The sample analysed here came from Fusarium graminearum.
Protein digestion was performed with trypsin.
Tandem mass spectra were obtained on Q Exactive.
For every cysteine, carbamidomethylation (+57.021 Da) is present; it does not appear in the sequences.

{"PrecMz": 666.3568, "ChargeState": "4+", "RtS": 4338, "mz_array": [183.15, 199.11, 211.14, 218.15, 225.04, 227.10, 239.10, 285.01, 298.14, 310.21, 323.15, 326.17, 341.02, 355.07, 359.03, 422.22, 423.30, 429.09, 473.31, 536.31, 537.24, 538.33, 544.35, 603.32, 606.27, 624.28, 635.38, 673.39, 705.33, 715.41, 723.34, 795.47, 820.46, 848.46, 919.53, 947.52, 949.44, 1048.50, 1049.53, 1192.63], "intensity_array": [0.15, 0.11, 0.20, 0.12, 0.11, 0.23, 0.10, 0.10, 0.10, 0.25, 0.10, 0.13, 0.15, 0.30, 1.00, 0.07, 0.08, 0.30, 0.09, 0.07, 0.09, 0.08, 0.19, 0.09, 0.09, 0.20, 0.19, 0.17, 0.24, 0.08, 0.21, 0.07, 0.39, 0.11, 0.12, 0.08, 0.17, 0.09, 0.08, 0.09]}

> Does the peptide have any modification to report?
Yes, deamidation on N5.

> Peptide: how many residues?
It contains 26 residues.

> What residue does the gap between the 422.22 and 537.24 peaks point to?
The peaks are 115.02 apart, matching asparagine (N) with deamidation with residue mass 115.03.

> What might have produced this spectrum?
GHQVN(deam)SVPEVPLVIDSAVFEAAAIAK
Est. probability: 98%

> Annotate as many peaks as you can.
y8 = 820.46; internal VPL = 310.21; b7-H2O = 705.33; b7 = 723.34; b6 = 624.28; internal PEVPLV = 635.38; y6 = 544.35; y7 = 673.39; b9 = 949.44; internal VPE = 326.17; y9 = 919.53; y2 = 218.15; b3 = 323.15; y12 = 1192.63; b10 = 1048.50; b5 = 537.24; b6-H2O = 606.27; y5 = 473.31; internal PLVI = 423.30; internal PLVID = 538.33; b4 = 422.22; internal PEVPL = 536.31

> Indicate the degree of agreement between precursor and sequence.
A theoretical m/z of 666.3576 puts the error at -1.2 ppm.